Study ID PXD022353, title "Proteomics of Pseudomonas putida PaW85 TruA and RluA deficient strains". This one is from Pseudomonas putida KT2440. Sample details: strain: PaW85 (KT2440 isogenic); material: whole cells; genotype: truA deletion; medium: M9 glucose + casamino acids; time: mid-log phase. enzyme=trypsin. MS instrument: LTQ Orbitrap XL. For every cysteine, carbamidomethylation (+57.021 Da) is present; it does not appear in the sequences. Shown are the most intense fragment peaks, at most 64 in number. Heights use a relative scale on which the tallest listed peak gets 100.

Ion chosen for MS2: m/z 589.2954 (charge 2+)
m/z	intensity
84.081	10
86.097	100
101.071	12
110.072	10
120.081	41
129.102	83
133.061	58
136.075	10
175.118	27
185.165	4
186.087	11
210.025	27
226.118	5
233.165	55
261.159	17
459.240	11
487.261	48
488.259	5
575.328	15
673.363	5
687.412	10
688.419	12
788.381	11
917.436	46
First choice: IFEDSVPTNR [99%]
PTMs: none | Molecular formula: C51H80N14O18 | Precursor mass error: -1.1 ppm | Matched intensity: 55% | Backbone bonds with an ion: 5 of 9 | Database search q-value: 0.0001 | Neutral mass: 1176.576 Da | Order not fixed by the main ion series: I1-F2, E3-D4, S5-V6, T8-N9
What each peak is: 86.097: imm(L/I) | 120.081: imm(F) | 175.118: y1 | 233.165: a2 | 261.159: b2 | 487.261: y4 | 673.363: y6 | 788.381: b7 | 917.436: y8